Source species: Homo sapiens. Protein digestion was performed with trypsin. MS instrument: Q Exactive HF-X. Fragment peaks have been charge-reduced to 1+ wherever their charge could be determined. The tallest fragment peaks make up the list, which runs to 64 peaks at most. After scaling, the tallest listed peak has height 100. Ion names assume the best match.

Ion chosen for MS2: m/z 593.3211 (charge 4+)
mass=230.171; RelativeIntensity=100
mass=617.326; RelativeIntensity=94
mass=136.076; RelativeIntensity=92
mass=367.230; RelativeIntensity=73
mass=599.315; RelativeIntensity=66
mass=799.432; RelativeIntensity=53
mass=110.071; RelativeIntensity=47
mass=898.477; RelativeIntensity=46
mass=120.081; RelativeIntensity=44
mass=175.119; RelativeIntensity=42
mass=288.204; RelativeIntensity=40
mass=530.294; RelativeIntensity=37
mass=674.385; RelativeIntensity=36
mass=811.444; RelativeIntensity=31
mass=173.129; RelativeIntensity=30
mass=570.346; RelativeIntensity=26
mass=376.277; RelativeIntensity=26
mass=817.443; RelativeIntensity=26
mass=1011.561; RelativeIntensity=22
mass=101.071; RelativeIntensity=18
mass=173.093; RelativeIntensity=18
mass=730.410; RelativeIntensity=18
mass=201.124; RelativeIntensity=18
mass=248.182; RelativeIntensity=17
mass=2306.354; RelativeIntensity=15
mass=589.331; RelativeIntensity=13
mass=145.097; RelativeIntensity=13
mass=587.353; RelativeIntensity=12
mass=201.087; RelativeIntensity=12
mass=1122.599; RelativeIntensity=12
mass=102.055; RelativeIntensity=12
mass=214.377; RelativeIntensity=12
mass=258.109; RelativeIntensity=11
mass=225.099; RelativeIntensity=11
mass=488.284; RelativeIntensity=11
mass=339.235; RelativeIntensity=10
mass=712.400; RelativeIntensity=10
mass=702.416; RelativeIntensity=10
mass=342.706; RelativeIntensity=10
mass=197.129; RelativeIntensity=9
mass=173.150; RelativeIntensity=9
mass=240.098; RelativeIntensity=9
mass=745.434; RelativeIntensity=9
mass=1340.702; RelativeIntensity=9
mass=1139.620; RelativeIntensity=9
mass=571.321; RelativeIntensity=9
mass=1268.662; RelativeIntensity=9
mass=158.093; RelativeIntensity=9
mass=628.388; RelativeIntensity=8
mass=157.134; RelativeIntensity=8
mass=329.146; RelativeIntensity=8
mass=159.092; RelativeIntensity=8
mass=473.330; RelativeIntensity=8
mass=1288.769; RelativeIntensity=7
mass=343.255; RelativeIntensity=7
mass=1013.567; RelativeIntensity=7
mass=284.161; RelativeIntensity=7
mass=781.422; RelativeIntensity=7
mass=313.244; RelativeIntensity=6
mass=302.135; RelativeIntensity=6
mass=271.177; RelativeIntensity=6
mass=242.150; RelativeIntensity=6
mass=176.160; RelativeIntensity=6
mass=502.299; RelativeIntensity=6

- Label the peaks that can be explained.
  - 230.171: whole tag
- 617.326: b3
- 136.076: imm(Y)
- 367.230: b1
- 599.315: b3-H2O
- 799.432: b5-H2O
- 110.071: imm(H)
- 898.477: y8
- 175.119: y1
- 288.204: y2
- 530.294: b2
- 674.385: y6
- 811.444: y7
- 173.129: internal SL-CO
- 817.443: b5
- 1011.561: y9
- 101.071: imm(Q)
- 173.093: internal TA
- 730.410: b4
- 201.124: internal SL
- 589.331: a3
- 145.097: internal TA-CO
- 587.353: y5
- 201.087: internal AE
- 1122.599: y10-NH3
- 102.055: imm(E)
- 258.109: internal EQ
- 225.099: internal SH
- 488.284: y4
- 339.235: a1
- 712.400: b4-H2O
- 702.416: a4
- 240.098: internal EQ-H2O
- 1139.620: y10
- 1268.662: y11
- 158.093: y1-NH3
- 329.146: internal AEQ
- 1013.567: b7-H2O
- 302.135: internal TAE
- 271.177: y2-NH3
- 242.150: internal QL
- 502.299: a2

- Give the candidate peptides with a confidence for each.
  #1 (tmt)-HYSLSLTAEQLSHSVAELR, probability 99%

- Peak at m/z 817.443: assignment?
  m/z 817.443: b5, the first 5 residues (HYSLS), charge 1+.

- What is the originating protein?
  Genetic suppressor element 1 (GSE1, Q14687), residues 1158 to 1176.

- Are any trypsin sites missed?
  Missed cleavages: none.